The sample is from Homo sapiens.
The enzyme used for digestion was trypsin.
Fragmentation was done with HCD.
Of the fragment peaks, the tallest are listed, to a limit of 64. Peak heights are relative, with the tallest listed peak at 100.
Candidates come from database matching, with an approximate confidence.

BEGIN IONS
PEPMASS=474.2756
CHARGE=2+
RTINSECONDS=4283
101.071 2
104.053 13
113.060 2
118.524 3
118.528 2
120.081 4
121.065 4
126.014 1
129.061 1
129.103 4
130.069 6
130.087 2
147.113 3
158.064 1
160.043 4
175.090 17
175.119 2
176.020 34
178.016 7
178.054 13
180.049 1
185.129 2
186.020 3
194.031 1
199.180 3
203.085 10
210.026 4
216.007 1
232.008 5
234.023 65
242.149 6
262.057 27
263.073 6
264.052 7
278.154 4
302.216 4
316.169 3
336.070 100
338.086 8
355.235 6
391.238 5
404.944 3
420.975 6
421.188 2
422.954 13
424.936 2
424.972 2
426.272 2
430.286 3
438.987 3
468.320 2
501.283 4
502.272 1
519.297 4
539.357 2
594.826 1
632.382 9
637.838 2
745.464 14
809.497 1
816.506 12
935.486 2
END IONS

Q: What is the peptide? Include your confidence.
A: MAILQIMK
Confidence in the match: 99%

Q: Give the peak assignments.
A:
a2 175.09
y6 745.46
imm(M) 104.05
y7 816.51
b2 203.09
y5 632.38
y3 391.24
y4 519.30
y2 278.15
y1-H2O 129.10
y4-H2O 501.28
y1 147.11
b3 316.17
y1-NH3 130.09
imm(Q) 101.07
y4-NH3 502.27

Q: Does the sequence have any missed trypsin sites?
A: Count: 0.

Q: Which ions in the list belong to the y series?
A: y1, y2, y3, y4, y5, y6 and y7.

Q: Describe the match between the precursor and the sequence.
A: The theoretical m/z is 474.2745, which gives an error of +2.4 ppm.

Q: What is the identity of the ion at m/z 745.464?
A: m/z 745.464: y6, the last 6 residues (ILQIMK), charge 1+.